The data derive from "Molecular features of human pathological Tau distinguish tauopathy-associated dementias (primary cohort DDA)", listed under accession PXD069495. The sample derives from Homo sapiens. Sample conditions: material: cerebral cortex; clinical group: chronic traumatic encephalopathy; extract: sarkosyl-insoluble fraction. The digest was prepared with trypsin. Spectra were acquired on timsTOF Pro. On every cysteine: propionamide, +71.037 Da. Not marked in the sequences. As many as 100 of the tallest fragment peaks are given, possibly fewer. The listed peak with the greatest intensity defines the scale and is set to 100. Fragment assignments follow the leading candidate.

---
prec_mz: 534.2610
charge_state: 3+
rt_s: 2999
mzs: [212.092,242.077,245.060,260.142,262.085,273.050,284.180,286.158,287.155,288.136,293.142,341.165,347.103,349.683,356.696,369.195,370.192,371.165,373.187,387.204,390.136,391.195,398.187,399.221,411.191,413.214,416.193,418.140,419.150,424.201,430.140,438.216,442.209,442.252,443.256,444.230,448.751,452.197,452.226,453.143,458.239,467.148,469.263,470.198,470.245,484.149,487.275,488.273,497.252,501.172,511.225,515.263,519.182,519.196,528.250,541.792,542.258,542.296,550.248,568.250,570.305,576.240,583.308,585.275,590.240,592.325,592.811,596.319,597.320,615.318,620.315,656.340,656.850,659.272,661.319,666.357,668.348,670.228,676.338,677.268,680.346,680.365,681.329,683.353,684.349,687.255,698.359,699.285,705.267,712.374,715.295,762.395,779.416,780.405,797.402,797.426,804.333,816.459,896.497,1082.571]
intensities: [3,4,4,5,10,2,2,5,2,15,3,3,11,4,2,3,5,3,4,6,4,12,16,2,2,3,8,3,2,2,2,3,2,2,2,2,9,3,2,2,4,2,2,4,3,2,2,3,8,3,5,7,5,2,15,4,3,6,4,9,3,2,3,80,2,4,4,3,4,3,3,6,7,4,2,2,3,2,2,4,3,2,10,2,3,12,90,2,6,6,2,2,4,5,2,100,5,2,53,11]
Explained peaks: [(260.142, "internal-TW-CO"), (262.085, "a2"), (286.158, "internal-WV"), (288.136, "internal-TW"), (293.142, "y5 2+"), (341.165, "y6-NH3 2+"), (347.103, "b3"), (349.683, "y6 2+"), (369.195, "internal-TWV-H2O"), (373.187, "y3-H2O"), (387.204, "internal-TWV"), (391.195, "y3"), (399.221, "y7 2+"), (416.193, "internal-GATW"), (418.140, "b4"), (448.751, "y8 2+"), (458.239, "internal-ATWV"), (501.172, "b5-H2O"), (511.225, "y4-NH3"), (519.182, "b5"), (528.250, "y4"), (541.792, "y9 2+"), (568.250, "y5-NH3"), (583.308, "y10-H2O 2+"), (585.275, "y5"), (592.325, "y10 2+"), (656.340, "y12 2+"), (677.268, "a6"), (680.346, "y6-H2O"), (681.329, "y6-NH3"), (687.255, "b6-H2O"), (698.359, "y6"), (705.267, "b6"), (779.416, "y7-H2O"), (780.405, "y7-NH3"), (797.426, "y7"), (804.333, "b7"), (896.497, "y8"), (1082.571, "y9")]
Putative IDs:
1) DCGATWVVLGHSER (prob. 99%)
Modified residues: only the fixed ones | Formula: C68H105N21O22S | Calculated monoisotopic mass: 1599.7464 Da | Error: +9.2 ppm | Matched intensity: 74% | Bonds covered: 10 of 13 | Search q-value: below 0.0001 | Stretches of unproven order: D1-C2, S12-R14